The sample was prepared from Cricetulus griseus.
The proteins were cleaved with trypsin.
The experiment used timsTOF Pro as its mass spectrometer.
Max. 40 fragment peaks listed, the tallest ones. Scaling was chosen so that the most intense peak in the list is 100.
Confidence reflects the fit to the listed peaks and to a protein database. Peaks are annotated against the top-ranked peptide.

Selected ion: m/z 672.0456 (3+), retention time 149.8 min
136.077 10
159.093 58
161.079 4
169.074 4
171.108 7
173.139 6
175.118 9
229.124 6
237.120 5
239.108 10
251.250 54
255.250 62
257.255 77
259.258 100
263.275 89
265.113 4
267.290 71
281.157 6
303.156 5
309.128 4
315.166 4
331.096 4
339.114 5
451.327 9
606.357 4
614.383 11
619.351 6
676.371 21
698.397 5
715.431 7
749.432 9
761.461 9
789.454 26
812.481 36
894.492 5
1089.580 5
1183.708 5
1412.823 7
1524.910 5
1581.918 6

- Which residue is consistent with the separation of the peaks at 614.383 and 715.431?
  A gap of 101.048 fits threonine (T), residue mass 101.048.

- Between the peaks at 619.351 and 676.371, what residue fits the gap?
  Gap of 57.020 observed, consistent with residue mass 57.021 for glycine (G).

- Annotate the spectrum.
  136.077 → imm Y
159.093 → imm W
614.383 → y2
619.351 → b2
676.371 → b3
698.397 → y9++
715.431 → y3
761.461 → a4
789.454 → b4
812.481 → y4
1089.580 → b6

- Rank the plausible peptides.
  (+304.21)-WQGLWNIPTYK(+304.21) (90%)

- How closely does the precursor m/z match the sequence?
  Expected m/z 672.0517; deviation -9.1 ppm.

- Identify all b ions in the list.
  b2, b3, b4 and b6.

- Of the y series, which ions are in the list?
  y2, y3, y4 and y9.